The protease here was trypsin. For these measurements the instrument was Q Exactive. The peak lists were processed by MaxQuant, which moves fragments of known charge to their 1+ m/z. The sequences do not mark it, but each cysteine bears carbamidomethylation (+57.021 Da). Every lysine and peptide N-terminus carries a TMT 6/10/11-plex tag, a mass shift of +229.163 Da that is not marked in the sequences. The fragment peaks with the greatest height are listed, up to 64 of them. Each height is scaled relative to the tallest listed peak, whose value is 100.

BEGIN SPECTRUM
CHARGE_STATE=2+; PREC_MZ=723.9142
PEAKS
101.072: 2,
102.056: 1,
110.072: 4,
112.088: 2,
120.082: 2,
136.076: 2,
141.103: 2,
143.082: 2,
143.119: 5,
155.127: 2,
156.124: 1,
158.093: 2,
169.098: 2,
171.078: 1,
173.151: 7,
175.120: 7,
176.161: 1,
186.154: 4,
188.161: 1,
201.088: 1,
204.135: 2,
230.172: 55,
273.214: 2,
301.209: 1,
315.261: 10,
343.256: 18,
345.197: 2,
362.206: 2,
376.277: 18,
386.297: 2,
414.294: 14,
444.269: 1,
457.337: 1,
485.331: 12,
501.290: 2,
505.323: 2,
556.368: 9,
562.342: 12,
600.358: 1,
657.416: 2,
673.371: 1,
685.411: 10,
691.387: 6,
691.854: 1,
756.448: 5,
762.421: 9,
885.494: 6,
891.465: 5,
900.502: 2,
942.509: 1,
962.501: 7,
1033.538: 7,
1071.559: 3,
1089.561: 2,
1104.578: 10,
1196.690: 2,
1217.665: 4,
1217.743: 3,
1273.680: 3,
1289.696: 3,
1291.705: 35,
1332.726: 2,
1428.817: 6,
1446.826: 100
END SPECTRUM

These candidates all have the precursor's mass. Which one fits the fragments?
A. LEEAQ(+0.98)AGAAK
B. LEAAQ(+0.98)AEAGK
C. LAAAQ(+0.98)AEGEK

Answer: C, LAAAQ(+0.98)AEGEK.

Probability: 99%
What each peak is: 102.06 [immonium E] | 230.17 [cleaved tag] | 315.26 [a1] | 343.26 [b1] | 376.28 [y1] | 386.30 [a2] | 414.29 [b2] | 457.34 [a3] | 485.33 [b3] | 505.32 [y2] | 556.37 [b4] | 562.34 [y3] | 657.42 [a5] | 673.37 [y4-H2O] | 685.41 [b5] | 691.39 [y4] | 756.45 [b6] | 762.42 [y5] | 885.49 [b7] | 891.47 [y6] | 942.51 [b8] | 962.50 [y7] | 1033.54 [y8] | 1071.56 [b9] | 1104.58 [y9] | 1446.83 [precursor]